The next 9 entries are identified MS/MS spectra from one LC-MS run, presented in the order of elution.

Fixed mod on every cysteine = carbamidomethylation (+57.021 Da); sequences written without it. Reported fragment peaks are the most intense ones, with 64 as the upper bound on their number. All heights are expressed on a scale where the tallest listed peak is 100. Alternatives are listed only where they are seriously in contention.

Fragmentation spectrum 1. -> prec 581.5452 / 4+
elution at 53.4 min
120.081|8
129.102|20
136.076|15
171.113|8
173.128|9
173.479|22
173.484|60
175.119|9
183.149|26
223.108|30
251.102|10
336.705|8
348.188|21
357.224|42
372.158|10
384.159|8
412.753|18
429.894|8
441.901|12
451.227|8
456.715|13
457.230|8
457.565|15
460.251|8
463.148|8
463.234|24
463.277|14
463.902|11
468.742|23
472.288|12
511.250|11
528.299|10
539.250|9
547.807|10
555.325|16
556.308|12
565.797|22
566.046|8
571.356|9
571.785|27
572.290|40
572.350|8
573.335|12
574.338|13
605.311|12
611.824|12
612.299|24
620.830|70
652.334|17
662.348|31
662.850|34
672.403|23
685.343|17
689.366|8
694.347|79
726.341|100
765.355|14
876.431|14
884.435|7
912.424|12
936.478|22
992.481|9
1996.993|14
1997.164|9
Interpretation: RTVPTKLEEGEM(ox)PLNTYSNK
How sure: 99%
Monoisotopic mass: 2322.1526 Da
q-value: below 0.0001
Fragment annotation:
mz,ion
129.10,y1-H2O
136.08,Y immonium
223.11,internal YS-CO
251.10,internal YS
348.19,y3
357.22,b3
463.15,internal EGEM(ox)
463.23,b12+++
463.28,b8++
468.74,y8++
511.25,y4
555.33,b5
556.31,b10++
611.82,b11-H2O++
612.30,y5
620.83,b11++
685.34,b12-H2O++
694.35,b12++
726.34,y6
936.48,y8

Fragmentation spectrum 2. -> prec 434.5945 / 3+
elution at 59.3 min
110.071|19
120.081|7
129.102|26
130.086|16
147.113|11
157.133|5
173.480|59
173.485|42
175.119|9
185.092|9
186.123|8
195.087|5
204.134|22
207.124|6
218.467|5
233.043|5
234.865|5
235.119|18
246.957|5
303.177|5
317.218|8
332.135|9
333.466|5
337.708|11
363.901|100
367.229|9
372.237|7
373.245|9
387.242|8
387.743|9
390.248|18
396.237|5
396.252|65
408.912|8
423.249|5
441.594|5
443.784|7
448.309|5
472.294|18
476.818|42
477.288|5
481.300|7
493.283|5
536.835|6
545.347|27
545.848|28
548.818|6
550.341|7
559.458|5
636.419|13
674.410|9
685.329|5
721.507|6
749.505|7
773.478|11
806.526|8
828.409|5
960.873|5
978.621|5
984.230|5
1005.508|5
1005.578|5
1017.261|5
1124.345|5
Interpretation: DPHGIRPLVLGK
How sure: 99%
Monoisotopic mass: 1300.7616 Da
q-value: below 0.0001
Source protein: amidophosphoribosyltransferase (CHLRE_05g234638v5, A0A2K3DSL4)
Taxon: Chlamydomonas reinhardtii
Fragment annotation:
mz,ion
110.07,H immonium
129.10,y1-H2O
130.09,y1-NH3
147.11,y1
185.09,a2
186.12,y2-H2O
204.13,y2
317.22,y3
332.14,b3-H2O
363.90,y10+++
396.25,y11+++
448.31,y8++
476.82,y9++
493.28,b9++
536.84,y10-NH3++
545.35,y10++
545.85,y10++ iso1

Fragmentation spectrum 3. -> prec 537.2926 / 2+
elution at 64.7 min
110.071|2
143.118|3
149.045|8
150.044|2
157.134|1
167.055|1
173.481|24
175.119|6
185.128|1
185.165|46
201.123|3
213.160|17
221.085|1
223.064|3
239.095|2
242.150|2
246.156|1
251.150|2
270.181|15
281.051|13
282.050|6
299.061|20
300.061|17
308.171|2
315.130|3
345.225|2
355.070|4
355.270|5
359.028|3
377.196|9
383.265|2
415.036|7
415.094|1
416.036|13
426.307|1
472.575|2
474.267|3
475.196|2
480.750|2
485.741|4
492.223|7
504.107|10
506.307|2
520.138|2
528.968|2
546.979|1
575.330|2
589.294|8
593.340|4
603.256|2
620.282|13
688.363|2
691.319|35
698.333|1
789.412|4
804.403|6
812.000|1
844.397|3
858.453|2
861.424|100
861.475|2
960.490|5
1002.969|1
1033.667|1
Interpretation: LVGLAQDMAR
How sure: 99%
Monoisotopic mass: 1072.5699 Da
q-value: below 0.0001
Source protein: Protein kinase domain-containing protein (CHLRE_08g384900v5, A0A2K3DIA9)
Taxon: Chlamydomonas reinhardtii
Fragment annotation:
mz,ion
157.13,internal LA-CO
175.12,y1
185.13,internal LA
185.17,a2
213.16,b2
242.15,internal GLA
246.16,y2
270.18,b3
315.13,internal AQD
355.27,a4
377.20,y3
383.27,b4
475.20,y4-NH3
480.75,y9++
492.22,y4
603.26,y5-NH3
620.28,y5
691.32,y6
804.40,y7
844.40,y8-NH3
861.42,y8
960.49,y9

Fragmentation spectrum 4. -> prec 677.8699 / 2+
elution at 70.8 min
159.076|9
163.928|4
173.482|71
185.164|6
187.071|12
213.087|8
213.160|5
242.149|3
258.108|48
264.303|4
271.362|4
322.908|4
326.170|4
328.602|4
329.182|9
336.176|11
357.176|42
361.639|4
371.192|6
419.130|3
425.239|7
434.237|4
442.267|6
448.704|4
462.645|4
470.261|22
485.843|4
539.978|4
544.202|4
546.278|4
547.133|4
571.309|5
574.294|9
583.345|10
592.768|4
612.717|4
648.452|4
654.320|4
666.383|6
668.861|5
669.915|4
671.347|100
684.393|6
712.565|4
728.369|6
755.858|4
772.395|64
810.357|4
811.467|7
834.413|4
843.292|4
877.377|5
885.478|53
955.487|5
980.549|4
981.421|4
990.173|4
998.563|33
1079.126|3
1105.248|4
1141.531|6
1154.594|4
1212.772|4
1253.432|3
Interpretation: DAAVLLTPPSASGR
How sure: 99%
Monoisotopic mass: 1353.7252 Da
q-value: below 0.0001
Source protein: Sucrose phosphatase-like domain-containing protein (CHLRE_09g396500v5, A0A2K3DD66)
Taxon: Chlamydomonas reinhardtii
Fragment annotation:
mz,ion
159.08,a2
185.16,internal VL-CO
187.07,b2
213.16,internal VL
242.15,internal AAV
258.11,b3
329.18,a4
336.18,y7++
357.18,b4
434.24,y9-H2O++
442.27,a5
470.26,b5
574.29,y6
583.35,b6
654.32,y7-NH3
666.38,b7-H2O
668.86,precursor-H2O++
671.35,y7
684.39,b7
772.40,y8
885.48,y9
980.55,y10-H2O
998.56,y10

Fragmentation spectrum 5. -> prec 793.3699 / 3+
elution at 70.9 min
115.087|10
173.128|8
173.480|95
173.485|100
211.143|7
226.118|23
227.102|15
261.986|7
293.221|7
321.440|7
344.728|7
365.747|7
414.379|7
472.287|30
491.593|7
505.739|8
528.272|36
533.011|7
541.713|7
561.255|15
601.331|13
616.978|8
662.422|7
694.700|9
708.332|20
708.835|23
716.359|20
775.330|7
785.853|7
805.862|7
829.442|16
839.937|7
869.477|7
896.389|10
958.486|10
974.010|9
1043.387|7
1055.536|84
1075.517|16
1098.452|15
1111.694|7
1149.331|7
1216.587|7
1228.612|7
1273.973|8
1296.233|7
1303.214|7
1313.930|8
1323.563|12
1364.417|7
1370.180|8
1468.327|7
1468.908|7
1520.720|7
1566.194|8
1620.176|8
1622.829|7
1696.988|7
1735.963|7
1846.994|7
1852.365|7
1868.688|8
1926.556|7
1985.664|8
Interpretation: SDPLADHTTCPQPELDEPSIR
How sure: 90%
Monoisotopic mass: 2377.0856 Da
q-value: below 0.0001
Source protein: NADP-dependent oxidoreductase domain-containing protein (CHLRE_17g699900v5, A0A2K3CNV0)
Taxon: Chlamydomonas reinhardtii
Fragment annotation:
mz,ion
472.29,y4
528.27,y9++
601.33,y5
716.36,y6
775.33,b14++
829.44,y7
958.49,y8
1055.54,y9
1098.45,b10
1323.56,b12

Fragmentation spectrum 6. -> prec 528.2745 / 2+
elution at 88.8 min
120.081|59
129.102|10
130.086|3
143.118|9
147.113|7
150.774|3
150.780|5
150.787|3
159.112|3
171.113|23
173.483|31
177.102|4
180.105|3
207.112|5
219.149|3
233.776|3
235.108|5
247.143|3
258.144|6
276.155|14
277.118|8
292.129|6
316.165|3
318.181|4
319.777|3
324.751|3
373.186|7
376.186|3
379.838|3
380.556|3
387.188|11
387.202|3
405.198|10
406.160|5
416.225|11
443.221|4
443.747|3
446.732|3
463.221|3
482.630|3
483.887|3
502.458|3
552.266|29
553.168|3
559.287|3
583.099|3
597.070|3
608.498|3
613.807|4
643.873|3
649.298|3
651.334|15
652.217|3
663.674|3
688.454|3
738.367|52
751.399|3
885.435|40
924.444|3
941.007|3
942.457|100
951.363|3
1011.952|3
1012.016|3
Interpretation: IGFSVFEEK
How sure: 99%
Monoisotopic mass: 1054.5335 Da
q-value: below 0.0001
Source protein: eIF-4F 25 kDa subunit (CHLRE_03g199900v5, A8IXR5)
Taxon: Chlamydomonas reinhardtii
Fragment annotation:
mz,ion
120.08,F immonium
129.10,y1-H2O
130.09,y1-NH3
143.12,a2
147.11,y1
171.11,b2
207.11,internal FS-CO
219.15,internal VF-CO
235.11,internal FS
247.14,internal VF
258.14,y2-H2O
276.16,y2
277.12,internal FE
292.13,internal GFS
318.18,b3
376.19,internal VFE
387.19,y3-H2O
387.20,b4-H2O
405.20,y3
406.16,internal FEE
443.22,y7++
463.22,y8-NH3++
552.27,y4
651.33,y5
738.37,y6
885.44,y7
924.44,y8-H2O
942.46,y8

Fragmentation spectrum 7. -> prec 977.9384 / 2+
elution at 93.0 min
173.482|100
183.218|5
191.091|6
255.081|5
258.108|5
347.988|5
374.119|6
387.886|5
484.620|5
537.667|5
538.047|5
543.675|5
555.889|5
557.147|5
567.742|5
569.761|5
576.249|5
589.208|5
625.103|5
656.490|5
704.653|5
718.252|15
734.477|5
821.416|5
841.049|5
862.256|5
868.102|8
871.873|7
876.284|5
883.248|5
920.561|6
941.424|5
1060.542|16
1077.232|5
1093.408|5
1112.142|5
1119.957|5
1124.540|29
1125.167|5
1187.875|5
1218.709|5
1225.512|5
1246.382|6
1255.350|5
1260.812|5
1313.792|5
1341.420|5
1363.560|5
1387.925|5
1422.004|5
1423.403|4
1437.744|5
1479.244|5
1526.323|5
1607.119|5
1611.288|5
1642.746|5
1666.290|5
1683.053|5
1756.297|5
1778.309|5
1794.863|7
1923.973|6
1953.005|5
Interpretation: (ac)-SDESQELPVFTTAADM(ox)R
How sure: 90%
Monoisotopic mass: 1953.8626 Da
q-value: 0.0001
Source protein: Pantoate--beta-alanine ligase (CHLRE_02g090150v5, A0A2K3E170)
Taxon: Chlamydomonas reinhardtii
Fragment annotation:
mz,ion
374.12,b3
589.21,b5
718.25,b6
1060.54,y10-CH4SO
1124.54,y10

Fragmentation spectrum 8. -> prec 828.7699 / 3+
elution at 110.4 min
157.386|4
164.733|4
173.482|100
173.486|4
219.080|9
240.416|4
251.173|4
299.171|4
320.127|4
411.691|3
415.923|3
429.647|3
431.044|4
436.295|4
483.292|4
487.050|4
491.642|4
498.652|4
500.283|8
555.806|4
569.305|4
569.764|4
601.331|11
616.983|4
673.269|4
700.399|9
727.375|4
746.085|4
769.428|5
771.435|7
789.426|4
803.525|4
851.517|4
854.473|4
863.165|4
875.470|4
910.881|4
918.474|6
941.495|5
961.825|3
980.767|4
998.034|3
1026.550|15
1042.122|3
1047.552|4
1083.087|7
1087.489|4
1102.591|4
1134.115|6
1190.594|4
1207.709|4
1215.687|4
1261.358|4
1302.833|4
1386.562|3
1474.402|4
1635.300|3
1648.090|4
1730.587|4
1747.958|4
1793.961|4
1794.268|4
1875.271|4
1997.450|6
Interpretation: GGAIIANPNCSTIIALM(ox)AVTPLDR
How sure: 90%
Monoisotopic mass: 2483.2876 Da
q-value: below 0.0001
Source protein: aspartate-semialdehyde dehydrogenase (CHLRE_09g389689v5, A8J173)
Taxon: Chlamydomonas reinhardtii
Fragment annotation:
mz,ion
299.17,b4
483.29,b6
500.28,y4
601.33,y5
700.40,y6
771.44,y7
854.47,y8-CH4SO
918.47,y8
1102.59,y10
1215.69,y11

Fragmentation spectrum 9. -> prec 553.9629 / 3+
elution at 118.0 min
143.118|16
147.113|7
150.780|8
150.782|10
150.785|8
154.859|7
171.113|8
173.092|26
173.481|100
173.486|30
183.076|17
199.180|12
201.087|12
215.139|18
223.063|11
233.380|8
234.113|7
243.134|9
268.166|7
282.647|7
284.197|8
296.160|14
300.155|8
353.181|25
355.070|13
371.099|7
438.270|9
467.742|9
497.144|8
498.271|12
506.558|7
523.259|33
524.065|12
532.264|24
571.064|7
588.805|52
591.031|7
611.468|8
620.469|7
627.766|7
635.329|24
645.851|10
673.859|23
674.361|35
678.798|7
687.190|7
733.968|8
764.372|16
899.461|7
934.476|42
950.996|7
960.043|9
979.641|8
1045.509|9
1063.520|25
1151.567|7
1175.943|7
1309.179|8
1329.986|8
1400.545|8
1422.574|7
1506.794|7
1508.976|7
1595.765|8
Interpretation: EALGILEGLEHFGFK
How sure: 99%
Monoisotopic mass: 1658.8668 Da
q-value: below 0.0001
Source protein: Sucrose phosphatase-like domain-containing protein (CHLRE_36g759647v5, A0A2K3CMV5)
Taxon: Chlamydomonas reinhardtii
Fragment annotation:
mz,ion
143.12,internal LG-CO
147.11,y1
171.11,internal LG
173.09,a2
183.08,b2-H2O
201.09,b2
215.14,internal LE-CO
243.13,internal LE
284.20,internal LGI
296.16,b3-H2O
300.16,internal LEG
353.18,b4-H2O
467.74,y8++
498.27,y4
523.26,y9-H2O++
532.26,y9++
588.81,y10++
635.33,y5
673.86,y12++
674.36,y12++ iso1
764.37,y6
934.48,y8
1045.51,y9-H2O
1063.52,y9

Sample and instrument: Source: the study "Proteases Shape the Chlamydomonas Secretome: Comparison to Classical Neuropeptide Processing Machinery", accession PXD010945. Material from Chlamydomonas reinhardtii was analysed. Enzyme: trypsin. Acquired on Orbitrap Fusion with HCD.